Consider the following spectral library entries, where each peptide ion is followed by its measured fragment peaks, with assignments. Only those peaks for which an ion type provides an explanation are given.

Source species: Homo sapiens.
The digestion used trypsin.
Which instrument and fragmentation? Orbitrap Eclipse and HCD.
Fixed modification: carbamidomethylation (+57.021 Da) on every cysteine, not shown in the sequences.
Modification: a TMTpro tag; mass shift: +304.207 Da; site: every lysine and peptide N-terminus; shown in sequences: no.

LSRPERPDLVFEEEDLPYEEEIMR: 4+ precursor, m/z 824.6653
120.080:3 [imm F]
136.075:2 [imm Y]
175.118:8 [y1]
233.127:14 [internal PY-CO]
241.081:3 [internal EE-H2O]
259.091:2 [internal EE]
261.122:7 [internal PY]
277.117:2 [internal FE]
289.132:3 [y2-NH3]
293.112:2 [internal YE]
306.158:4 [y2]
331.218:4 [b3(2+)]
388.134:2 [internal EEE]
390.164:4 [internal PYE]
419.240:25 [y3]
444.266:2 [b5(2+)]
456.934:3 [b9(3+)]
489.957:3 [b10(3+)]
519.207:3 [internal PYEE]
522.316:3 [b6(2+)]
533.745:18 [y8(2+)]
538.979:3 [b11(3+)]
548.284:11 [y4]
581.993:11 [b12(3+)]
619.842:7 [b8-NH3(2+)]
625.007:10 [b13(3+)]
628.355:27 [b8(2+)]
648.249:5 [internal PYEEE]
659.315:2 [y5-H2O]
661.429:2 [b3]
668.021:8 [b14(3+)]
676.383:4 [b9-NH3(2+)]
677.326:17 [y5]
684.897:3 [b9(2+)]
706.363:98 [b15(3+)]
725.917:11 [b10-NH3(2+)]
734.431:4 [b10(2+)]
744.058:8 [b16(3+)]
761.331:3 [internal PYEEEI]
776.408:3 [b17(3+)]
788.358:5 [y6-H2O]
799.451:4 [b11-NH3(2+)]
806.368:27 [y6]
807.966:3 [b11(2+)]
863.973:4 [b12-NH3(2+)]
872.486:8 [b12(2+)]
887.523:2 [b5]
928.494:3 [b13-NH3(2+)]
937.006:6 [b13(2+)]
969.430:35 [y7]
1001.528:8 [b14(2+)]
1048.472:2 [y8-H2O]
1049.460:3 [y8-NH3]
1050.035:8 [b15-H2O(2+)]
1050.530:16 [b15-NH3(2+)]
1059.040:100 [b15(2+)]
1066.482:83 [y8]
1115.582:7 [b16(2+)]
1179.565:9 [y9]
1294.593:5 [y10]
1423.635:2 [y11]
Estimated probability: 99%

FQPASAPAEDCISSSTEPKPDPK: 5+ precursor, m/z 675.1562
120.080:2 [imm F]
141.102:7 [internal PA-CO]
169.096:11 [internal PA]
185.091:5 [internal PD-CO]
203.102:2 [internal TE-CO]
213.086:8 [internal PD]
231.097:2 [internal TE]
238.118:21 [internal PAS-H2O]
256.128:6 [internal PAS]
274.689:10 [y2(2+)]
276.064:3 [internal DC]
298.139:13 [internal PAE]
305.213:17 [intact tag]
380.728:9 [y4(2+)]
387.095:3 [internal EDC-H2O]
405.106:2 [internal EDC]
413.165:18 [internal PAED]
424.286:4 [a1]
430.605:2 [y6(3+)]
451.318:17 [y1]
452.281:28 [b1]
530.360:17 [y2-H2O]
548.370:86 [y2]
552.344:5 [a2]
573.195:10 [internal PAEDC]
580.339:100 [b2]
596.879:5 [y5(2+)]
645.404:55 [y6(2+)]
659.402:4 [internal EPK]
663.397:3 [y3]
686.278:6 [internal PAEDCI]
700.920:4 [y7-H2O(2+)]
701.422:4 [y7-H2O(2+) iso1]
709.926:4 [y7(2+)]
742.438:16 [y4-H2O]
748.427:9 [b4]
760.448:32 [y4]
803.965:3 [y9(2+)]
817.449:8 [b5-H2O]
835.460:10 [b5]
847.481:8 [y10(2+)]
888.486:8 [b6-H2O]
890.997:11 [y11(2+)]
906.496:22 [b6]
Estimated probability: 99%

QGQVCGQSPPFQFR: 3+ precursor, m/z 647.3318
120.081:7 [imm F]
157.097:9 [internal SP-CO]
158.092:5 [y1-NH3]
175.118:24 [y1]
185.092:7 [internal SP]
186.087:16 [internal GQ]
217.133:6 [internal PF-CO]
218.059:7 [internal CG]
245.128:6 [internal PF]
305.214:41 [intact tag]
322.187:10 [y2]
346.117:5 [internal CGQ]
347.687:16 [y5(2+)]
373.186:10 [internal PFQ]
396.213:15 [y6(2+)]
405.280:9 [a1]
433.273:50 [b1]
450.246:7 [y3]
470.241:7 [internal PPFQ]
473.268:10 [b2-NH3]
490.294:27 [b2]
590.357:17 [a3]
597.314:12 [y4]
618.353:100 [b3]
689.426:14 [a4]
694.366:41 [y5]
717.421:44 [b4]
774.393:11 [y6-NH3]
791.419:75 [y6]
877.451:6 [b5]
878.451:41 [y7]
934.472:6 [b6]
1046.502:7 [y9-NH3]
1063.531:21 [y9]
1223.562:8 [y10]
1224.564:10 [y10 iso1]
Estimated probability: 99%

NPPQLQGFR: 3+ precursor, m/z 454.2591
120.080:5 [imm F]
158.091:6 [y1-NH3]
175.118:13 [y1]
195.111:2 [internal PP]
198.123:2 [internal PQ-CO]
226.117:9 [internal PQ]
242.149:2 [internal QL]
305.159:4 [y2-NH3]
305.213:9 [intact tag]
322.187:1 [y2]
323.170:4 [internal PPQ]
339.201:2 [internal PQL]
361.197:4 [y3-H2O]
362.181:2 [y3-NH3]
379.207:11 [y3]
391.261:11 [a1]
414.720:3 [y7-NH3(2+)]
419.255:100 [b1]
423.233:6 [y7(2+)]
471.759:3 [y8(2+)]
489.255:3 [y4-H2O]
490.238:7 [y4-NH3]
507.265:15 [y4]
516.308:3 [b2]
620.348:24 [y5]
713.419:1 [a4]
724.392:1 [b4-NH3]
731.380:13 [y6-NH3]
741.417:6 [b4]
748.405:14 [y6]
828.432:3 [y7-NH3]
845.458:18 [y7]
Estimated probability: 99%